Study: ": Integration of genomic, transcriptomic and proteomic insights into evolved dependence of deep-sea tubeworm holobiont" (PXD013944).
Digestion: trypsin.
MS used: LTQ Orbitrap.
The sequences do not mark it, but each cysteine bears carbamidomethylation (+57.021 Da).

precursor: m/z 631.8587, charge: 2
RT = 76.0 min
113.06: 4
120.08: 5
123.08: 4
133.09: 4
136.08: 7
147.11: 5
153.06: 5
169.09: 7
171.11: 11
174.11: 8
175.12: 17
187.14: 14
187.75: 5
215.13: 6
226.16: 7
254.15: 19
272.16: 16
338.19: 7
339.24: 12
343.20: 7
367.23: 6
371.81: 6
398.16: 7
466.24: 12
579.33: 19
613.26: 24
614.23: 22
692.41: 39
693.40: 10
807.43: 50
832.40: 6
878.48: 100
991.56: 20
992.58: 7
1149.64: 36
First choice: IGTIADLIQYR (99%)
Modified residues: none
Molecular formula: C57H95N15O17
Explained intensity: 69%
Backbone bonds with an ion: 10 of 10
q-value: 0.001
Precursor neutral mass: 1261.703 Da
Fragment matches:
| m/z | ion |
|---|---|
| 136.08 | immonium Y |
| 171.11 | b2 |
| 175.12 | y1 |
| 254.15 | b3-H2O |
| 272.16 | b3 |
| 338.19 | y2 |
| 343.20 | internal GTIA |
| 367.23 | b4-H2O |
| 466.24 | y3 |
| 579.33 | y4 |
| 692.41 | y5 |
| 807.43 | y6 |
| 878.48 | y7 |
| 991.56 | y8 |
| 1149.64 | y10 |